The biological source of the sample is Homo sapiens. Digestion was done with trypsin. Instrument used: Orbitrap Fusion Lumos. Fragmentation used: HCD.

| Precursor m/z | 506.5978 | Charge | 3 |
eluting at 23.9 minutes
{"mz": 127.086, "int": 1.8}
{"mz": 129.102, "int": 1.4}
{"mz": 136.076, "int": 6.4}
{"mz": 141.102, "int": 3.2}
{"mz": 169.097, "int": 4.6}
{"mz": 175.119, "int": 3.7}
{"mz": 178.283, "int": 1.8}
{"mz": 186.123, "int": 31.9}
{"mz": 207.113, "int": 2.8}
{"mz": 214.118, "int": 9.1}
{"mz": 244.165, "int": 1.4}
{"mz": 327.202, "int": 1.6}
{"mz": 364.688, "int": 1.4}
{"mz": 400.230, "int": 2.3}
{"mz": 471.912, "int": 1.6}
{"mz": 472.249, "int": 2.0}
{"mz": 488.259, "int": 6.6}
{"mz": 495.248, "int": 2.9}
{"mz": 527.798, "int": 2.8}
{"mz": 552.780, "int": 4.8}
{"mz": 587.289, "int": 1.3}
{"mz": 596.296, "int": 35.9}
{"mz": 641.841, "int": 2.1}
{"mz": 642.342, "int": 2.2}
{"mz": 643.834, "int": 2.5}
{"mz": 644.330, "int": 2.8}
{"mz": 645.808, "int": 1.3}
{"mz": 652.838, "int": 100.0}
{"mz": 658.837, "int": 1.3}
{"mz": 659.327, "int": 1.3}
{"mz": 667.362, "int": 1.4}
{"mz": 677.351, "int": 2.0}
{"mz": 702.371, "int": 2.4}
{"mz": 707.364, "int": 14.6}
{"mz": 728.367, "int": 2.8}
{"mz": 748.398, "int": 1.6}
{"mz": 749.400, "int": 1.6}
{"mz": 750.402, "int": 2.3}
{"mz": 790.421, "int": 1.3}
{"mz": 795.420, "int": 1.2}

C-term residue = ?
R, arginine.

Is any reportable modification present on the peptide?
No, none to report.

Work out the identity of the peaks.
{"y1 +R": 175.119, "y3 +PQ": 400.230, "y7²⁺": 488.259, "y8²⁺ +E": 552.780, "y9²⁺ +S": 596.296, "y10²⁺ +L": 652.838, "y11²⁺ +V": 702.371, "b2 +NV": 214.118, "b3 +L": 327.202, "y5-NH3": 667.362, "y6-NH3": 795.420, "y9-H2O²⁺": 587.289, "y10-H2O²⁺": 643.834, "y10-NH3²⁺": 644.330, "a2": 186.123, "immonium Y": 136.076}

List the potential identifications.
1. NVLSEYQQRPQR (secure)

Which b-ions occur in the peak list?
b2 and b3.

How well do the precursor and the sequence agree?
The mass error is -2.0 ppm, as the calculated m/z is 506.5988.

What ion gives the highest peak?
What appears at m/z 652.838 is y10²⁺, namely the last 10 residues (LSEYQQRPQR), charge 2+.